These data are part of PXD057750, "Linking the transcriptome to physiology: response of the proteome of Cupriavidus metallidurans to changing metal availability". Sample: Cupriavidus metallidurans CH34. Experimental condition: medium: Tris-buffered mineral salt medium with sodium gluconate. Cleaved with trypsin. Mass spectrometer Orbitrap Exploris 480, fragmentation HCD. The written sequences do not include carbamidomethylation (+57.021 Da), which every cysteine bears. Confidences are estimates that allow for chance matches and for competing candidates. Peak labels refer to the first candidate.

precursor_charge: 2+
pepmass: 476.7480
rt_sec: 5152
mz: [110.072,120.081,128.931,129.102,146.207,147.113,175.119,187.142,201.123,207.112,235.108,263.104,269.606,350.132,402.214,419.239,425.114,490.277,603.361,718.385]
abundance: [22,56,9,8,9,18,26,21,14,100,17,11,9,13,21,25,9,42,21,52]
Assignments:
175.12  y1 +R
419.24  y3 +PF
490.28  y4 +A
603.36  y5 +I
718.39  y6 +D
235.11  b2 +SF
350.13  b3 +D
402.21  y3-NH3
207.11  a2
263.10  internal-FD
120.08  imm. F
Hits:
#1 SFDIAPFR - almost certain
Mods: none; Molecular formula: C45H65N11O12; Monoisotopic mass: 951.4814 Da; Mass error: +0.0 ppm; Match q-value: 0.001; Organism: Cupriavidus metallidurans; Order taken from the database: S1-F2, P6-F7